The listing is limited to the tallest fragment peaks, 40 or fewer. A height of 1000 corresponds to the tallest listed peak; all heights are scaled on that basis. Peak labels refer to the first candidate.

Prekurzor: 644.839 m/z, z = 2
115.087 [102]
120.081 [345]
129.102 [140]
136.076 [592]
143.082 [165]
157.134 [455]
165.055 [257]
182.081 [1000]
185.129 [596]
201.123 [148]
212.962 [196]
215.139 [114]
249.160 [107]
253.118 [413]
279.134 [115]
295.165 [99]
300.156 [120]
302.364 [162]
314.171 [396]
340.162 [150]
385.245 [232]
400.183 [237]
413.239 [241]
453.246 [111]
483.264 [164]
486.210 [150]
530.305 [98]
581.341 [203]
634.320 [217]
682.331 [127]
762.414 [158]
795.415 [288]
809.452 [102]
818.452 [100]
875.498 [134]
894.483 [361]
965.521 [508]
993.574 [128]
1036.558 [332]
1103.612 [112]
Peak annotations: y(1) +Y (182.081), y(2) +A (253.118), b(4) (486.210), b(6) +PV (682.331), b(7) +L (795.415), b(8) +V (894.483), b(9) +A (965.521), b(9)^2 (483.264), b(10) +A (1036.558), AA-CO internal (115.087), AA internal (143.082), Imm-F (120.081), Imm-Y (136.076)
Sequences that fit:
  FSNHPVLVAAAY (99%)
Modifications: none | Elemental formula: C61H89N15O16 | Monoisotopic mass: 1287.6612 Da | Explained intensity: 47% | Backbone bonds with an ion: 7 of 11 | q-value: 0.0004 | Observed mass: 1287.663 Da

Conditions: Material from Legionella pneumophila was analysed. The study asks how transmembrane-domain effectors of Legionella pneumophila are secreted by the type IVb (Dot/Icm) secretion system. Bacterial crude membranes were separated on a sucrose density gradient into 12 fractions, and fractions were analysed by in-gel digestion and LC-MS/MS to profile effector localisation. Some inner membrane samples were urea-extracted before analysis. Digest: trypsin. Instrument and fragmentation method: Q Exactive, HCD.